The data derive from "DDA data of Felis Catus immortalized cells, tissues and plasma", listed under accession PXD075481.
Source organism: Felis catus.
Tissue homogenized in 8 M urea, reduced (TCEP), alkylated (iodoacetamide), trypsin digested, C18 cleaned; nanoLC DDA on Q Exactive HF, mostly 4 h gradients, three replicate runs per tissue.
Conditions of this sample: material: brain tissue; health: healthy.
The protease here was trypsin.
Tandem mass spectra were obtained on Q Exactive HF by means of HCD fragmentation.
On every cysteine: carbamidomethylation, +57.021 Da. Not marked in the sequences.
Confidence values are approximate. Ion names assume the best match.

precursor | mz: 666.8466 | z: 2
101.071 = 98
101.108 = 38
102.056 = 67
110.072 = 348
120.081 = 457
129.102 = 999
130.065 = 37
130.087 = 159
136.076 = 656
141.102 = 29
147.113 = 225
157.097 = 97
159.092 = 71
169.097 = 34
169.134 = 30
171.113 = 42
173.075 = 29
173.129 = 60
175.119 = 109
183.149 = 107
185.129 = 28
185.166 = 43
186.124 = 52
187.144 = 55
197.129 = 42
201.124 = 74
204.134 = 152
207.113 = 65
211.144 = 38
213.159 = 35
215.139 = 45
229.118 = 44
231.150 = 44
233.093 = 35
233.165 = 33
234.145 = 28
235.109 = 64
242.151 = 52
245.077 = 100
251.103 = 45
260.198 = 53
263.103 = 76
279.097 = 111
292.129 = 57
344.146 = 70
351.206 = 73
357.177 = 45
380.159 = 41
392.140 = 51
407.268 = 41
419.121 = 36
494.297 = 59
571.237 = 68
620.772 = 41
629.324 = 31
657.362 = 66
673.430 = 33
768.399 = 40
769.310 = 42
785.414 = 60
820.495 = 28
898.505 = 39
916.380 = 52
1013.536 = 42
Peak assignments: 147.113 -> y_1, 260.198 -> y_2, 407.268 -> y_3, 494.297 -> y_4, 657.362 -> y_5, 785.414 -> y_6, 898.505 -> y_7, 1013.536 -> y_8, 157.097 -> b_2, 130.087 -> y_1-17, 768.399 -> y_6-17, 629.324 -> y_10-18^2+, 129.102 -> a_2, 201.124 -> int. DI-28, 207.113 -> int. SF-28, 229.118 -> int. DI, 233.093 -> int. YS-18, 235.109 -> int. SF, 242.151 -> int. IQ, 251.103 -> int. YS, 279.097 -> int. YD, 292.129 -> int. QY, 357.177 -> int. DIQ, 101.071 -> imm. Q, 101.108 -> imm. K, 120.081 -> imm. F, 136.076 -> imm. Y
Best candidate: GVYDIQYSFIK
Confidence in the match: 99%
Formula: C64H93N13O18
Calculated monoisotopic mass: 1331.6762 Da
Explained intensity: 62%
Bond coverage: 9 of 10
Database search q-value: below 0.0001
Precursor neutral mass: 1331.679 Da
Residues whose order the peaks leave open: G1-V2